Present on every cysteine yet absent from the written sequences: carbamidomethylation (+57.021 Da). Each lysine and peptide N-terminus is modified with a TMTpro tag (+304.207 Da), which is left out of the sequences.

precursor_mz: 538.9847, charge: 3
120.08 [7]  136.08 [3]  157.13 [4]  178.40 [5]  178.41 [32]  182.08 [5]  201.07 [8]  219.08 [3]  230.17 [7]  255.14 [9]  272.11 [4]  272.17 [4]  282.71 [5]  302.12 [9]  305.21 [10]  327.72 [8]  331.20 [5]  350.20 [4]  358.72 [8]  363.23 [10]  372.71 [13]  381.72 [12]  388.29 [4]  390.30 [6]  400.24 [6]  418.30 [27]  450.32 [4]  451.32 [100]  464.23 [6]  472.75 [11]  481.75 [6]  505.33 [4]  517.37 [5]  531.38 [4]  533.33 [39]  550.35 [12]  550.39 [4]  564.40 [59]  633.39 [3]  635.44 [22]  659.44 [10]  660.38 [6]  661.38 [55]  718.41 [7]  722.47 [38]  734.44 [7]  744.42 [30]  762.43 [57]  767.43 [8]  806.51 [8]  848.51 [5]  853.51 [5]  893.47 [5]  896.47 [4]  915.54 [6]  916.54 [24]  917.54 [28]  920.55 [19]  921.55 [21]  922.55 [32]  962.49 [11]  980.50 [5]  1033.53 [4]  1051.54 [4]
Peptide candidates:
- LDQTMSALK (99%)
Chemical formula: C58[13C]14H125N13[15N]4O21S
Calculated mass: 1613.9308 Da
Precursor error: +0.9 ppm
Explained intensity: 57%
Bond coverage: 8 of 8
Residues the ladder does not order: none
Fragment assignments: {"y1": 451.32, "y2": 564.40, "y2^2": 282.71, "y3": 635.44, "y4": 722.47, "y5": 853.51, "b1": 418.30, "b2": 533.33, "b3": 661.38, "b4": 762.43, "b5": 893.47, "b6": 980.50, "b7": 1051.54, "b4-H2O": 744.42, "b6-H2O": 962.49, "b7-H2O": 1033.53, "a1": 390.30, "a2": 505.33, "a3": 633.39, "a4": 734.44, "internal-MS-H2O": 201.07, "internal-MS": 219.08, "intact tag": 305.21}

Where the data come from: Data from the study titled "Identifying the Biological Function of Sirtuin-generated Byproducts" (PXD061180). The biological material was derived from Homo sapiens. Experimental condition: strain: HCT116; material: cell lysate; extract: soluble fraction after 48-58 °C heat gradient; multiplexed treatments: water control, O-acetyl-ADP-ribose, ADP-ribose, nicotinamide, NAD, AMP (1 mM each). Enzyme used for proteolysis: trypsin. Tandem mass spectra were obtained on Orbitrap Fusion Lumos by means of HCD fragmentation.